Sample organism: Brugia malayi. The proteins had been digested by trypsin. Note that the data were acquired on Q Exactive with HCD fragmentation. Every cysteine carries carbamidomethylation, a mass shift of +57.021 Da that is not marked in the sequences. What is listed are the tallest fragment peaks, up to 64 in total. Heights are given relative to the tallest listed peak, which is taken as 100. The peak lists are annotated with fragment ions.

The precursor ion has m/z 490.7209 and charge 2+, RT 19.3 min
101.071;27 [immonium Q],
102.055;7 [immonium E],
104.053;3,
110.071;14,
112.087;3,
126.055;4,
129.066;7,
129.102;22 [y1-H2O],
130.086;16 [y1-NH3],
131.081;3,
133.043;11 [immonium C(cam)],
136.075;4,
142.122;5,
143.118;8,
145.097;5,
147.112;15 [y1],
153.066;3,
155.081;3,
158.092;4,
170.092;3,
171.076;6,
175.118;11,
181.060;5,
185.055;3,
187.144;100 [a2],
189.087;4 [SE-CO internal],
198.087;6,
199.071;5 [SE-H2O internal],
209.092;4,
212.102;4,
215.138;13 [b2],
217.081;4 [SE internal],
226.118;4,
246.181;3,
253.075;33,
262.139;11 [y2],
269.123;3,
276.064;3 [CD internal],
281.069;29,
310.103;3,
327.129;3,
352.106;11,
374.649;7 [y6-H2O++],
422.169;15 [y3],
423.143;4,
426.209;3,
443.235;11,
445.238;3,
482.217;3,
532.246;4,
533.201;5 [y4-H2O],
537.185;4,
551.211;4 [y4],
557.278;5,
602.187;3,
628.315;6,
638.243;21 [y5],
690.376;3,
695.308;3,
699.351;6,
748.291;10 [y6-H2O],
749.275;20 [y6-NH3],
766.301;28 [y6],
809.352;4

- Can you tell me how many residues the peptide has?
  8 residues long.

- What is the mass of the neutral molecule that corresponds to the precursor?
  979.427 Da, obtained as 2 × (m/z − 1.00728).

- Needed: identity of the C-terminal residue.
  Residue: lysine (K).

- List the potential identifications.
  - TLQSECDK (prob. 99%)

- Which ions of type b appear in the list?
  b2.